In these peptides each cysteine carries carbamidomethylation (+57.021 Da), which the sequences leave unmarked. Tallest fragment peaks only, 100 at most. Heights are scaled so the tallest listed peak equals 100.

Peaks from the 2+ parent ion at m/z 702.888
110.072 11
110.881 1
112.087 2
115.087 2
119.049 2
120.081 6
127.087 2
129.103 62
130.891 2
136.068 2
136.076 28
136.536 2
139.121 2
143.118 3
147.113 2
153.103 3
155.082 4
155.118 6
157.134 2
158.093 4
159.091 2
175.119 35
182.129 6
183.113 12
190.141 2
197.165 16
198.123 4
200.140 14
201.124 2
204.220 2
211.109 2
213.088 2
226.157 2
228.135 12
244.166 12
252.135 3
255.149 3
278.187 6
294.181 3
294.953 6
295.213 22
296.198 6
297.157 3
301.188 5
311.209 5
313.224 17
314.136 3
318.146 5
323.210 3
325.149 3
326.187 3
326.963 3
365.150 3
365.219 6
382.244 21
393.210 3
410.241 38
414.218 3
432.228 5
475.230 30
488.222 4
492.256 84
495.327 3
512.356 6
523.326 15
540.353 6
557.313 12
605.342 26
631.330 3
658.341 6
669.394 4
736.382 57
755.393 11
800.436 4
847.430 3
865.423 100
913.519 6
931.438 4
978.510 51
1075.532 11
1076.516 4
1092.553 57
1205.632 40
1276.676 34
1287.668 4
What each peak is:
175.12 y(1) +R
492.26 y(4) +PGY
605.34 y(5) +L
736.38 y(6) +M
865.42 y(7) +E
978.51 y(8) +I
1092.55 y(9) +N
1205.63 y(10) +L
1276.68 y(11) +A
200.14 b(2) +KA
313.22 b(3) +L
540.35 b(5) +NI
669.39 b(6) +E
800.44 b(7) +M
913.52 b(8) +L
158.09 y(1)-NH3
475.23 y(4)-NH3
1075.53 y(9)-NH3
182.13 b(2)-H2O
183.11 b(2)-NH3
295.21 b(3)-H2O
296.20 b(3)-NH3
410.24 b(4)-NH3
523.33 b(5)-NH3
512.36 a(5)
127.09 internal PG-CO
155.08 internal PG
228.14 internal LN
318.15 internal PGY
488.22 internal NIEM
112.09 R-NH3 immonium
136.08 Y immonium
Proposed sequence: KALNIEMLPGYR
Match confidence: almost certain, 99%
Modifications: none
Elemental formula: C63H105N17O17S
Bonds covered: 9 of 11
Organism: Homo sapiens
Neutral mass: 1403.761 Da
Residues the ladder does not order: P9-Y11

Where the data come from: In terms of species, the sample is from Homo sapiens. Which fragmentation method? HCD.